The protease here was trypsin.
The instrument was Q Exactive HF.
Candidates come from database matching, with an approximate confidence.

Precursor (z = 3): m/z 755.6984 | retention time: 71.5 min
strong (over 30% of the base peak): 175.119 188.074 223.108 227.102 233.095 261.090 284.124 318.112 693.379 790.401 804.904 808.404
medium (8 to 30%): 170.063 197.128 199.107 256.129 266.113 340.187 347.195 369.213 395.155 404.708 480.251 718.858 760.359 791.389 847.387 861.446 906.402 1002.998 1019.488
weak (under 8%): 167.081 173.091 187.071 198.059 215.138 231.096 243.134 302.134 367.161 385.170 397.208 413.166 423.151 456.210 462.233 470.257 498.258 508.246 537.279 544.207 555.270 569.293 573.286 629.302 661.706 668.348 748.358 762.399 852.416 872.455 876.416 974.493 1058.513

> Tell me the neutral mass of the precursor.
Result 2264.073 Da; calc: (m/z − 1.00728) × 3.

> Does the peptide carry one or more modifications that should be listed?
Yes, the peptide carries deamidation on N15.

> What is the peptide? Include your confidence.
MEGPEITATEAVLDN[Deamidated]GRFGTR
Probability correct: 0.99

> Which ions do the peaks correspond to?
  173.091 internal TA
  175.119 y1+
  187.071 internal EG
  197.128 internal IT-H2O
  199.107 internal PE-CO
  215.138 internal IT
  227.102 internal PE
  231.096 internal TE
  233.095 a2+
  243.134 internal EI
  261.090 b2+
  266.113 internal EGP-H2O
  284.124 internal EGP
  302.134 internal ATE
  318.112 b3+
  340.187 internal PEI
  347.195 y6++
  397.208 internal GPEI
  404.708 y7++
  413.166 internal EGPE
  480.251 y4+
  544.207 b5+
  693.379 y6+
  718.858 y13++
  790.401 y7-H2O+
  791.389 y7-NH3+
  804.904 y15++
  808.404 y7+
  861.446 y16++
  906.402 y8-NH3+
  974.493 y18++
  1002.998 y19++
  1019.488 y9-NH3+
  1058.513 y20-H2O++